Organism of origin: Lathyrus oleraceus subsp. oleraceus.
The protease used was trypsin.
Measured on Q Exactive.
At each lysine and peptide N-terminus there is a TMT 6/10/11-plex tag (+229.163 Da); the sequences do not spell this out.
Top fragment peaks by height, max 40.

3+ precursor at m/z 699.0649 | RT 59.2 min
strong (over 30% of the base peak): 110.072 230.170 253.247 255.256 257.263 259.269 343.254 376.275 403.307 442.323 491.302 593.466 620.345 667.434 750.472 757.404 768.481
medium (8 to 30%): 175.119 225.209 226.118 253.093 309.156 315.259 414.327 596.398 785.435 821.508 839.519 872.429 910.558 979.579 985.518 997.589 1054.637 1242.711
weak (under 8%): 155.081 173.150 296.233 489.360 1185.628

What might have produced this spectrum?
LVPGATAASLLDHEDK
Certainty: 0.99

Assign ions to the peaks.
| m/z | ion |
|---|---|
| 110.072 | H immonium |
| 155.081 | PG internal |
| 226.118 | PGA internal |
| 230.170 | whole tag |
| 253.093 | DH internal |
| 315.259 | a1 |
| 343.254 | b1 |
| 376.275 | y1 |
| 414.327 | a2 |
| 442.323 | b2 |
| 491.302 | y2 |
| 596.398 | b4 |
| 620.345 | y3 |
| 667.434 | b5 |
| 750.472 | b6-H2O |
| 757.404 | y4 |
| 768.481 | b6 |
| 821.508 | b7-H2O |
| 839.519 | b7 |
| 872.429 | y5 |
| 910.558 | b8 |
| 979.579 | b9-H2O |
| 985.518 | y6 |
| 997.589 | b9 |
| 1185.628 | y8 |

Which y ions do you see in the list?
y1, y2, y3, y4, y5, y6 and y8.

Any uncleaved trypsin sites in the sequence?
No site was missed.

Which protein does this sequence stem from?
Amine oxidase (KIW84_053182, A0A9D4WPS3, Pisum sativum), residues 604 to 619.

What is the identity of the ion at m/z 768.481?
The peak at m/z 768.481 is b6: the first 6 residues (LVPGAT), charge 1+.